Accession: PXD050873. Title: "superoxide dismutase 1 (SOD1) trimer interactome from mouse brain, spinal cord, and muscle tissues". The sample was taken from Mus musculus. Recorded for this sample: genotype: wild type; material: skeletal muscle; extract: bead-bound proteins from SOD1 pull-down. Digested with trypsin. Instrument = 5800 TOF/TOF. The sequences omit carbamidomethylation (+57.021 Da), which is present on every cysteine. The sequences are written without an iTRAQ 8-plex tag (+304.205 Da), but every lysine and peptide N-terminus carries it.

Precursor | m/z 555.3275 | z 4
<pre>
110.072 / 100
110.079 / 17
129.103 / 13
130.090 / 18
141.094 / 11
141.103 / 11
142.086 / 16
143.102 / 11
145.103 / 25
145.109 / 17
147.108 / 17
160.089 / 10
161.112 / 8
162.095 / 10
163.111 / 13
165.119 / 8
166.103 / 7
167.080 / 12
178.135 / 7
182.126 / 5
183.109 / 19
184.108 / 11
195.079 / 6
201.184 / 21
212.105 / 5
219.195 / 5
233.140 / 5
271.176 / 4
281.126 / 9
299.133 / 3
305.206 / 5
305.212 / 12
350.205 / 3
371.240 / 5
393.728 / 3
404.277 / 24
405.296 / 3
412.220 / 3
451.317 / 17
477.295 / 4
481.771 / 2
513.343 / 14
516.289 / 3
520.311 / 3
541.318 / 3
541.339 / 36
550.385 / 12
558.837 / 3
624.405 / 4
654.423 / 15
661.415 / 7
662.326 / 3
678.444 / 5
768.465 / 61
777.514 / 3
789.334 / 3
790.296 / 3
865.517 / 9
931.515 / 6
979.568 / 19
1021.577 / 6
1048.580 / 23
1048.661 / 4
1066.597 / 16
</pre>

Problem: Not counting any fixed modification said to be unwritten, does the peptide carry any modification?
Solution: No, nothing to report.

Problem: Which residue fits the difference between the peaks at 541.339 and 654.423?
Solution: The spacing of 113.084 matches leucine or isoleucine (L/I), whose residue mass is 113.084.

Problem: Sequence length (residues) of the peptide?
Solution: Peptide length = 14 residues.

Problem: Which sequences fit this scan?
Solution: VHINPNSLFDVQVK (99%)

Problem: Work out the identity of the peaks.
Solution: y1+ (451.317), y2+ (550.385), y3+ (678.444), y4+ (777.514), y6++ (520.311), b1+ (404.277), b2+ (541.339), b2++ (271.176), b3+ (654.423), b4+ (768.465), b5+ (865.517), b6+ (979.568), b7+ (1066.597), y3-NH3+ (661.415), b6-NH3++ (481.771), b7-H2O+ (1048.580), a2+ (513.343), internal NP-CO (184.108), internal NP (212.105), internal PNS-H2O (281.126), internal PNS (299.133), internal PNSL (412.220), imm(H) (110.072), whole tag (305.212)

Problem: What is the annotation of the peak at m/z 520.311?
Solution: The identity of the m/z 520.311 peak is y6++: the last 6 residues (FDVQVK), charge 2+.